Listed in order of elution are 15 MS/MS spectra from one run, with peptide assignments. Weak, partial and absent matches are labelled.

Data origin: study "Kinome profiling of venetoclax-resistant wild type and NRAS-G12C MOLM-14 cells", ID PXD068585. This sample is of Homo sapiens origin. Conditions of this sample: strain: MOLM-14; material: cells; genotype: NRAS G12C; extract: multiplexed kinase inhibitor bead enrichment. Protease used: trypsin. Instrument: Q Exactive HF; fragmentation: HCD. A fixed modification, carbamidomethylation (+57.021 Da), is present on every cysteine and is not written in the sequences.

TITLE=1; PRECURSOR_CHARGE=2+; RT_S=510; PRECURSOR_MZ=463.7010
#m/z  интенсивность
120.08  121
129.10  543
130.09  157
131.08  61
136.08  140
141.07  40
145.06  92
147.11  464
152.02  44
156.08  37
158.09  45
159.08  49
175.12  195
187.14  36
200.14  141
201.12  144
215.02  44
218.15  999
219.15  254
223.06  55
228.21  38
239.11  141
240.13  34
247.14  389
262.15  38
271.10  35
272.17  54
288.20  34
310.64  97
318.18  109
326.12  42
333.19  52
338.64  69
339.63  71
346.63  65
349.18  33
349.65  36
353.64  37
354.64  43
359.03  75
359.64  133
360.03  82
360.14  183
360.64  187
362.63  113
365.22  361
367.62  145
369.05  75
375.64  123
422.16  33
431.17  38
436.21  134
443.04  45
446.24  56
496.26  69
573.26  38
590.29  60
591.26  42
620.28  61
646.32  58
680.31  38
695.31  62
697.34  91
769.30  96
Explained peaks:
175.12,y1 +R
262.15,y2 +S
349.18,y3 +S
436.21,y4 +S
695.31,y6 +GW(+15.99)
145.06,b2 +SG
158.09,y1-NH3
620.28,y5-H2O
310.64,y5-H2O^2
271.10,b4-H2O
First choice: SGSGW(+15.99)SSSR
Assignment confidence: 40%
Alternative assignments: other - 60%

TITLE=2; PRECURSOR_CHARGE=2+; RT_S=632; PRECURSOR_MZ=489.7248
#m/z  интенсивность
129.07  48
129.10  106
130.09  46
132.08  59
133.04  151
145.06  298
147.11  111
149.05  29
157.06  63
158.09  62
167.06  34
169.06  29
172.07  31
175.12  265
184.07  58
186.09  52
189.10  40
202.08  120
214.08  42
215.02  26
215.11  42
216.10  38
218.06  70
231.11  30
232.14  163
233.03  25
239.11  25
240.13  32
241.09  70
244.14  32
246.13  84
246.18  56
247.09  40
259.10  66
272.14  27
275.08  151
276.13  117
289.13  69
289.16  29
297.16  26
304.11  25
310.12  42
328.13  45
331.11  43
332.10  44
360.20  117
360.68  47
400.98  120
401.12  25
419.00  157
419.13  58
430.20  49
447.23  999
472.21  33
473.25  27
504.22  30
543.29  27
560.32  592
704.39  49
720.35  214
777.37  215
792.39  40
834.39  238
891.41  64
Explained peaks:
175.12,y1 +R
232.14,y2 +G
360.20,y3 +Q
447.23,y4 +S
560.32,y5 +I
720.35,y6 +C
360.68,y6^2
777.37,y7 +G
834.39,y8 +G
891.41,y9 +G
145.06,b2 +SG
202.08,b3 +G
259.10,b4 +G
419.13,b5 +C
158.09,y1-NH3
215.11,y2-NH3
430.20,y4-NH3
543.29,y5-NH3
184.07,b3-H2O
241.09,b4-H2O
401.12,b5-H2O
231.11,a4
172.07,internal GGG
186.09,internal QG
216.10,internal SQ
218.06,internal GC
275.08,internal GGC
332.10,internal GGGC
133.04,Imm-C(cam)
First choice: SGGGCISQGR
Assignment confidence: 99%
Mods: only the fixed ones | Calculated monoisotopic mass: 977.4349 Da | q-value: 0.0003

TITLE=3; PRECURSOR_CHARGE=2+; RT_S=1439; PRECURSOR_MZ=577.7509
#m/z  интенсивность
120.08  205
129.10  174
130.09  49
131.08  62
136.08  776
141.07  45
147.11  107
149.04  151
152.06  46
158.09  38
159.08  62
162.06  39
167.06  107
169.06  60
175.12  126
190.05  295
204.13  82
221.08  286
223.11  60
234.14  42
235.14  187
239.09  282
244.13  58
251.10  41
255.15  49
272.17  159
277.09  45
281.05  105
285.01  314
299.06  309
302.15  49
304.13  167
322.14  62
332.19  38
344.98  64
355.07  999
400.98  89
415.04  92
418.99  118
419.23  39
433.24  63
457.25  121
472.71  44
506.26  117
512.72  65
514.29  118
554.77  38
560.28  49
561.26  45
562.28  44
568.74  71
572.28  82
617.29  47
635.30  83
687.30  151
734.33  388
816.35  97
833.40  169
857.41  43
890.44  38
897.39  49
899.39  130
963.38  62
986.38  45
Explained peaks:
147.11,y1 +K
204.13,y2 +G
332.19,y4 +GA
419.23,y5 +S
506.26,y6 +S
635.30,y7 +E
897.39,y9 +DF
129.10,y1-H2O
130.09,y1-NH3
617.29,y7-H2O
568.74,precursor-H2O^2
120.08,Imm-F
First choice: QEDFESSGAGK
Assignment confidence: 90%
Mods: none | Calculated monoisotopic mass: 1153.4887 Da | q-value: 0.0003

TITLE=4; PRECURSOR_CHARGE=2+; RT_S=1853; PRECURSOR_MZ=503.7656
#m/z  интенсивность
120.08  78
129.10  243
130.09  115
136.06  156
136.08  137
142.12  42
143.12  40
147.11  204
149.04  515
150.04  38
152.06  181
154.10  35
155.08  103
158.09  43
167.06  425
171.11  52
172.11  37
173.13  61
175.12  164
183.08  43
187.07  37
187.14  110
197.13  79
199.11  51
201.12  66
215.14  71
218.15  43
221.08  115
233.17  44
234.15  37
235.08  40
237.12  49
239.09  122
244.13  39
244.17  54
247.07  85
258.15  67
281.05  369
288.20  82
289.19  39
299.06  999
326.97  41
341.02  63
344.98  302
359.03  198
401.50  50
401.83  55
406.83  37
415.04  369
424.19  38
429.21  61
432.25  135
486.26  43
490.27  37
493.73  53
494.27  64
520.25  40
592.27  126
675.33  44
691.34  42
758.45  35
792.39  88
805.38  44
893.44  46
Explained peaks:
147.11,y1 +K
234.15,y2 +S
432.25,y4 +PT
592.27,y5 +C
691.34,y6 +V
792.39,y7 +T
893.44,y8 +T
215.14,b2 +LT
129.10,y1-H2O
130.09,y1-NH3
197.13,b2-H2O
187.14,a2
First choice: LTTVCPTSK
Assignment confidence: 90%
Mods: only the fixed ones | Calculated monoisotopic mass: 1005.5165 Da | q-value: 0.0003

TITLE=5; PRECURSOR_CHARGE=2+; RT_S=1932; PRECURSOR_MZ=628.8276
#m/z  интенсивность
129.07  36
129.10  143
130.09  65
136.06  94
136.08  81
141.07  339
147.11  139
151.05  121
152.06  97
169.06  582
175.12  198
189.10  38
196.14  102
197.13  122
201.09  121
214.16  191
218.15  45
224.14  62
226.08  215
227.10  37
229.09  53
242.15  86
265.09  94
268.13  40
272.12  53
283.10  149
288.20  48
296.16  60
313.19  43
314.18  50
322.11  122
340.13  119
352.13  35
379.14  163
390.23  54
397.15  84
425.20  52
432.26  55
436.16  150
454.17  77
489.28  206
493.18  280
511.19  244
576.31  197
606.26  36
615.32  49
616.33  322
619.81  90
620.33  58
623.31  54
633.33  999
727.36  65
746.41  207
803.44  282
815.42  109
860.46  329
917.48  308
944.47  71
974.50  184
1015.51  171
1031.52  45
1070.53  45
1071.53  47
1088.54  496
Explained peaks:
147.11,y1 +K
218.15,y2 +A
390.23,y4 +AT
616.33,y6 +PE
815.42,y8 +AQ
944.47,y9 +E
1015.51,y10 +A
242.15,b2 +QL
313.19,b3 +A
129.10,y1-H2O
130.09,y1-NH3
727.36,y7-NH3
224.14,b2-H2O
296.16,b3-NH3
425.20,b4-NH3
623.31,b6-H2O
214.16,a2
First choice: QLAEAQPEATAK
Assignment confidence: 99%
Mods: none | Calculated monoisotopic mass: 1255.6408 Da | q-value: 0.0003

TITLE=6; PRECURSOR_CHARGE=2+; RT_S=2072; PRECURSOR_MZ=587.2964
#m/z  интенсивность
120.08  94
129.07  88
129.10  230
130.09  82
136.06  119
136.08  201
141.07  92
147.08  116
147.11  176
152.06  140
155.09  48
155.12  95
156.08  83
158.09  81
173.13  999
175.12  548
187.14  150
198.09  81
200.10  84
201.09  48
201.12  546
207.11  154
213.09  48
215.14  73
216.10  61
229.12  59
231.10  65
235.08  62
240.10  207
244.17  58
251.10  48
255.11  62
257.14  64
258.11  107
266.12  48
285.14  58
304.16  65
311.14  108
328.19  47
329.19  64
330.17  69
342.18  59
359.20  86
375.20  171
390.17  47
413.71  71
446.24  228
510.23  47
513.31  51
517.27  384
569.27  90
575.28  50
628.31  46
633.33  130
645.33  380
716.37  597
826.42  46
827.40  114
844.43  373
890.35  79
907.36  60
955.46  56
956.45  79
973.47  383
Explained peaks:
175.12,y1 +R
304.16,y2 +E
375.20,y3 +A
446.24,y4 +A
517.27,y5 +A
645.33,y6 +Q
716.37,y7 +A
844.43,y8 +Q
973.47,y9 +E
201.12,b2 +SL
330.17,b3 +E
158.09,y1-NH3
628.31,y6-NH3
826.42,y8-H2O
827.40,y8-NH3
413.71,y8-H2O^2
955.46,y9-H2O
173.13,a2
200.10,internal QA
201.09,internal AE
240.10,internal EQ-H2O
258.11,internal EQ
342.18,internal AQAA
First choice: SLEQAQAAAER
Assignment confidence: 99%
Mods: none | Calculated monoisotopic mass: 1172.5786 Da | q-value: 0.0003

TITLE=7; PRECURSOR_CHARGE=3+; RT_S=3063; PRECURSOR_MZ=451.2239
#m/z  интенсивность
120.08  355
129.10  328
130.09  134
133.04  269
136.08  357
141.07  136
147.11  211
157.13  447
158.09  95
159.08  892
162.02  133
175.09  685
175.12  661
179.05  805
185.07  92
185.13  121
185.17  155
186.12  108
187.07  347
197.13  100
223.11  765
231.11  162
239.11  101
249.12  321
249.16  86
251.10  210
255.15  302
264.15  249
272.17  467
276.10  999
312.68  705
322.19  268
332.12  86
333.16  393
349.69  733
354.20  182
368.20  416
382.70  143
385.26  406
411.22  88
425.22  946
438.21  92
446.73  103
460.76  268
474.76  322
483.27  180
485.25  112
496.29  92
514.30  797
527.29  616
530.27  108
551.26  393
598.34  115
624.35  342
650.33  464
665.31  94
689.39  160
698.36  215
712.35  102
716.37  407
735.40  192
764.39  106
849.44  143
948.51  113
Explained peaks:
179.05,y1 +C
276.10,y2 +P
185.13,b2 +AI
322.19,b3 +H
485.25,b4 +Y
598.34,b5 +L
735.40,b6 +H
368.20,b6^2
849.44,b7 +N
425.22,b7^2
948.51,b8 +V
474.76,b8^2
530.27,b9-NH3^2
157.13,a2
133.04,Imm-C(cam)
136.08,Imm-Y
First choice: AIHYLHNVQPC
Assignment confidence: 99%
Mods: only the fixed ones | Calculated monoisotopic mass: 1350.6503 Da | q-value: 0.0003

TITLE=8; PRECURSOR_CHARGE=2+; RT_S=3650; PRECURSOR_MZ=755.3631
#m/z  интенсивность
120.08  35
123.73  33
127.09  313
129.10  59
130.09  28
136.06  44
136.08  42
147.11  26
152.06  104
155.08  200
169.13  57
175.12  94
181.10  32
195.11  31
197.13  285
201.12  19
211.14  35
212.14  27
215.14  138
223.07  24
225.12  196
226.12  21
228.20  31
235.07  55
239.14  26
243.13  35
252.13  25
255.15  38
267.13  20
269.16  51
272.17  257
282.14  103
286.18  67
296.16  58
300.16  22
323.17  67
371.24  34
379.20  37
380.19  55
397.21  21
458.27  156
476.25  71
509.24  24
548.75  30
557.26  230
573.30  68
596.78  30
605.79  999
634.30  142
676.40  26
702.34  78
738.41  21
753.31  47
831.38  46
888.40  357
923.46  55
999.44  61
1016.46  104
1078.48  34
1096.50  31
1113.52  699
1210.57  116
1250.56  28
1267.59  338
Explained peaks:
175.12,y1 +R
272.17,y2 +P
371.24,y3 +V
458.27,y4 +S
573.30,y5 +D
702.34,y6 +E
831.38,y7 +E
888.40,y8 +G
1016.46,y9 +Q
1113.52,y10 +P
557.26,y10^2
1210.57,y11 +P
605.79,y11^2
1267.59,y12 +G
634.30,y12^2
243.13,b2 +(+42.01)-SL
300.16,b3 +G
397.21,b4 +P
255.15,y2-NH3
999.44,y9-NH3
548.75,y10-NH3^2
596.78,y11-H2O^2
1250.56,y12-NH3
225.12,b2-H2O
282.14,b3-H2O
379.20,b4-H2O
476.25,b5-H2O
215.14,a2
127.09,internal GP-CO
155.08,internal GP
169.13,internal VP-CO
195.11,internal PP
197.13,internal VP
226.12,internal PQ
252.13,internal GPP
323.17,internal PPQ
380.19,internal GPPQ
509.24,internal PPQGE
First choice: (+42.01)-SLGPPQGEEDSVPR
Assignment confidence: 75%
Alternative assignments: other - 25%

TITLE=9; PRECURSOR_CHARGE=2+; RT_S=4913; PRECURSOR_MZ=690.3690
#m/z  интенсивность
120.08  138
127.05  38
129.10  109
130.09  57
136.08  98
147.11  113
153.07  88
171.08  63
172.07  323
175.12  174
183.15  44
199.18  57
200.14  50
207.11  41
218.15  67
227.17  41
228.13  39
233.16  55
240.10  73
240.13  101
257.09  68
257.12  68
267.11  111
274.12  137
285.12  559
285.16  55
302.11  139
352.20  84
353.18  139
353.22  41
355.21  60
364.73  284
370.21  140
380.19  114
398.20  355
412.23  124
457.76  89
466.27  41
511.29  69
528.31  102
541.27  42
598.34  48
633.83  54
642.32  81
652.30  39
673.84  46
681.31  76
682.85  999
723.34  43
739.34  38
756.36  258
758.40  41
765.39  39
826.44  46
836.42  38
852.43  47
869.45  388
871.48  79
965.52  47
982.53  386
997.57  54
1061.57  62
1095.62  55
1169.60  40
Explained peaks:
147.11,y1 +K
218.15,y2 +A
355.21,y3 +H
412.23,y4 +G
541.27,y5 +E
642.32,y6 +T
756.36,y7 +N
869.45,y8 +L
982.53,y9 +L
1095.62,y10 +I
171.08,b2 +(+42.01)-AG
285.12,b3 +N
398.20,b4 +I
511.29,b5 +L
129.10,y1-H2O
130.09,y1-NH3
200.14,y2-H2O
739.34,y7-NH3
852.43,y8-NH3
153.07,b2-H2O
267.11,b3-H2O
380.19,b4-H2O
257.12,a3
370.21,a4
172.07,internal GN
199.18,internal IL-CO
227.17,internal IL
228.13,internal NI
285.16,internal GNI
First choice: (+42.01)-AGNILLNTEGHAK
Assignment confidence: 85%
Alternative assignments: other - 15%
Mods: acetylation on the N-terminus | Calculated monoisotopic mass: 1378.7205 Da | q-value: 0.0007

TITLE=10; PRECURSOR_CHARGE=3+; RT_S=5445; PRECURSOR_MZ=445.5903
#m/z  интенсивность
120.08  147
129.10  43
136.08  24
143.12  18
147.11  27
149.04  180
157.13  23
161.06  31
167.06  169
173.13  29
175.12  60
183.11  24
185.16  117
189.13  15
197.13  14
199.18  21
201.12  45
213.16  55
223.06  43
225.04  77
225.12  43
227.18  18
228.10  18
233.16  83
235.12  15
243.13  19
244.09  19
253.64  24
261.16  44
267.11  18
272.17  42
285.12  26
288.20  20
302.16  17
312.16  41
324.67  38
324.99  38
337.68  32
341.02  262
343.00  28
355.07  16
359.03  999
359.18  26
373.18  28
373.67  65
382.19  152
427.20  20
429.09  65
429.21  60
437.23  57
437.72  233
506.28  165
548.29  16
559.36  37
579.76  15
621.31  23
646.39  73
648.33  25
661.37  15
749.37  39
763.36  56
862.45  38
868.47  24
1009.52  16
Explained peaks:
175.12,y1 +R
272.17,y2 +P
506.28,y4 +PH
253.64,y4^2
621.31,y5 +D
749.37,y6 +Q
862.45,y7 +L
1009.52,y8 +F
213.16,b2 +VL
185.16,a2
120.08,Imm-F
First choice: VLLFLQDPHPR
Assignment confidence: 95%
Mods: none | Calculated monoisotopic mass: 1333.7507 Da | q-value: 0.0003

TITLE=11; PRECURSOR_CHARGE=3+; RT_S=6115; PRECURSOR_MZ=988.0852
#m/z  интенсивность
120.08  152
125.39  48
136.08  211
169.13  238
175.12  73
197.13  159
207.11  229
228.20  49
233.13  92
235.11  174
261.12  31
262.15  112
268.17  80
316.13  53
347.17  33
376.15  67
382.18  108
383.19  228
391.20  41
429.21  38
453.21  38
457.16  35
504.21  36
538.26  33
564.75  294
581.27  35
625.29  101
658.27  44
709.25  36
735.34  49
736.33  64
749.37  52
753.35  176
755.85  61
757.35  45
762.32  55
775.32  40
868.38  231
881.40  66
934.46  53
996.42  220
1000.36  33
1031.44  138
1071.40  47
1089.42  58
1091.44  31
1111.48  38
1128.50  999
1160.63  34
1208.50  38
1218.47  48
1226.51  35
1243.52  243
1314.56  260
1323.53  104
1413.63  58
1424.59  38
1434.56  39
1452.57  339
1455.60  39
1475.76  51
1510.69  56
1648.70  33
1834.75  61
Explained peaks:
175.12,y1 +R
262.15,y2 +S
391.20,y3 +E
538.26,y4 +F
625.29,y5 +S
753.35,y6 +Q
868.38,y7 +D
1031.44,y8 +Y
1128.50,y9 +P
564.75,y9^2
1243.52,y10 +D
1314.56,y11 +A
1413.63,y12 +V
1510.69,y13 +P
755.85,y13^2
235.11,b2 +AY
382.18,b3 +F
453.21,b4 +A
581.27,b5 +Q
881.40,b7 +YH
996.42,b8 +D
1208.50,b10 +PD
1323.53,b11 +D
1452.57,b12 +E
775.32,b13^2 +P
1648.70,b14 +V
1834.75,b16 +AD
261.12,y4-NH3^2
735.34,y6-H2O
736.33,y6-NH3
1434.56,b12-H2O
207.11,a2
169.13,internal PV-CO
197.13,internal PV
268.17,internal PVA
347.17,internal FAQ
376.15,internal DPY
383.19,internal PVAD
457.16,internal PDDE
504.21,internal PYDQ
120.08,Imm-F
136.08,Imm-Y
First choice: AYFAQYHDPDDEPVADPYDQSFESR
Assignment confidence: 99%
Mods: none | Calculated monoisotopic mass: 2961.2366 Da | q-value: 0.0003

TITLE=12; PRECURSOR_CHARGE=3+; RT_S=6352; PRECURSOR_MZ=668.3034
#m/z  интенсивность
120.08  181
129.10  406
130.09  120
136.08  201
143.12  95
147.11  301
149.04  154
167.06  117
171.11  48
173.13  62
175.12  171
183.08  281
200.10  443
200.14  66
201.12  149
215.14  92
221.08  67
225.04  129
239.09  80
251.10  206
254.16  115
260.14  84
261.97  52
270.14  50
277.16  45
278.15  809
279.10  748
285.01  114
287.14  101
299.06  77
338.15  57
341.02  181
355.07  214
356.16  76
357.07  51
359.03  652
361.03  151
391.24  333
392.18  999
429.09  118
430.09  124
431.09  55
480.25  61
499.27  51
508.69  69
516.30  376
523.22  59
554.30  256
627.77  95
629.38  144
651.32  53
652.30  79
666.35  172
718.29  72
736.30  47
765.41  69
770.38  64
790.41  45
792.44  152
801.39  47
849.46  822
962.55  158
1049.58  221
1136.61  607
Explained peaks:
147.11,y1 +K
480.25,y4 +DAF
666.35,y6 +SV
765.41,y7 +V
254.16,b2 +RP
736.30,b6
129.10,y1-H2O
130.09,y1-NH3
277.16,y2-NH3
718.29,b6-H2O
120.08,Imm-F
First choice: RPS(+79.97)LDSMENQVSVDAFK
Assignment confidence: 45%
Alternative assignments: RPSLDS(+79.97)MENQVSVDAFK - 30%; other - 25%

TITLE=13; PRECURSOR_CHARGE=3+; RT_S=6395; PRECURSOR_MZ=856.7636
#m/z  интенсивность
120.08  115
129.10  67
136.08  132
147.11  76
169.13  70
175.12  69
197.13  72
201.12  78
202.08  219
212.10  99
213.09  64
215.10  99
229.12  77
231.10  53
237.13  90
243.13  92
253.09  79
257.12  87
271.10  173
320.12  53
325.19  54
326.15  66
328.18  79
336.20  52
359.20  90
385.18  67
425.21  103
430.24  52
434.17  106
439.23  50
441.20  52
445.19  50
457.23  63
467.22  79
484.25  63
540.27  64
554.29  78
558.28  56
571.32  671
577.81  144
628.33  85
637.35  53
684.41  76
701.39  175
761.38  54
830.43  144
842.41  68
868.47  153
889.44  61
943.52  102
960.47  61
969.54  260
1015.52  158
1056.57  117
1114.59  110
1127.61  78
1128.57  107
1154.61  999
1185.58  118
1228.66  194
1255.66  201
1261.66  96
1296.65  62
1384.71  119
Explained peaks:
175.12,y1 +R
359.20,y3 +PS
761.38,y7
889.44,y8 +Q
960.47,y9 +A
1128.57,y11 +PA
1185.58,y12 +G
First choice: CLSQSLPLPVSAEGPAAQTTAEPSR isolated at M+1
Assignment confidence: 85%
Alternative assignments: other - 15%
Mods: only the fixed ones | Calculated monoisotopic mass: 2566.2697 Da | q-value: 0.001

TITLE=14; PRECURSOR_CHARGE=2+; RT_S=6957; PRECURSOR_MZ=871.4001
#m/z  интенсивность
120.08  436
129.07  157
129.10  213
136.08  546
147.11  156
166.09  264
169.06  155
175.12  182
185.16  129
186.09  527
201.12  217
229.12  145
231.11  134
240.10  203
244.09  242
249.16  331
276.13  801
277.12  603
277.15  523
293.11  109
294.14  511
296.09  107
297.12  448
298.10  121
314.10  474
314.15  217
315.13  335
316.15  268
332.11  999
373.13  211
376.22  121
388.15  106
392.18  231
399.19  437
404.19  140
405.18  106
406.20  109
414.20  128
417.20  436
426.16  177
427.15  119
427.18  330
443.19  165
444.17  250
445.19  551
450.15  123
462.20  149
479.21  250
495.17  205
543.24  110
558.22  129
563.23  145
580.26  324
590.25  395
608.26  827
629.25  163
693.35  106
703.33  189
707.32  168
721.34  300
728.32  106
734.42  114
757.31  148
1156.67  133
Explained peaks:
166.09,y1 +F
294.14,y2 +Q
332.11,b3 +ESD
445.19,b4 +I
608.26,b5 +Y
721.34,b6 +I
276.13,y2-H2O
277.12,y2-NH3
404.19,y3-H2O
405.18,y3-NH3
462.20,y4-NH3
314.10,b3-H2O
427.18,b4-H2O
590.25,b5-H2O
703.33,b6-H2O
417.20,a4
580.26,a5
693.35,a6
297.12,internal ANE-H2O
314.15,internal GQQ
315.13,internal ANE
316.15,internal SDI
373.13,internal NEE
376.22,internal YIV
392.18,internal DIY
414.20,internal VANE
443.19,internal EGQQ
444.17,internal ANEE
479.21,internal SDIY
120.08,Imm-F
136.08,Imm-Y
First choice: ESDIYIVANEEGQQF
Assignment confidence: 90%
Mods: none | Calculated monoisotopic mass: 1740.7843 Da | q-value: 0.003

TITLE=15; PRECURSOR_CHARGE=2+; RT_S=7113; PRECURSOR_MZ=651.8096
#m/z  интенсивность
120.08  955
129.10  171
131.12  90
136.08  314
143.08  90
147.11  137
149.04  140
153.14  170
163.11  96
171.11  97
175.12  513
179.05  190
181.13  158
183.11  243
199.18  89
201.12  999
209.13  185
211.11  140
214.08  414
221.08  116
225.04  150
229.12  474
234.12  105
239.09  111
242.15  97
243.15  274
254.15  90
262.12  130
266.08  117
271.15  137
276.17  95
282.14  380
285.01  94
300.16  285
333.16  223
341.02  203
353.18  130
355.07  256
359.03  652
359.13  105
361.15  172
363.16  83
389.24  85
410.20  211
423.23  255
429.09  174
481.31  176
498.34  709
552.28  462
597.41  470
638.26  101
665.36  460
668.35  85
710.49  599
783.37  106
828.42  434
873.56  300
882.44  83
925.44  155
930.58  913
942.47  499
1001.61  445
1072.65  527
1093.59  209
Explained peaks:
175.12,y1 +R
276.17,y2 +T
423.23,y3 +F
552.28,y4 +E
665.36,y5 +I
828.42,y6 +Y
942.47,y7 +N
214.08,b2 +(+42.01)-GN
361.15,b3 +F
638.26,b5 +NY
925.44,y7-NH3
333.16,a3
120.08,Imm-F
136.08,Imm-Y
First choice: (+42.01)-GNFNYIEFTR
Assignment confidence: 85%
Alternative assignments: other - 15%
Mods: acetylation on the N-terminus | Calculated monoisotopic mass: 1301.6041 Da | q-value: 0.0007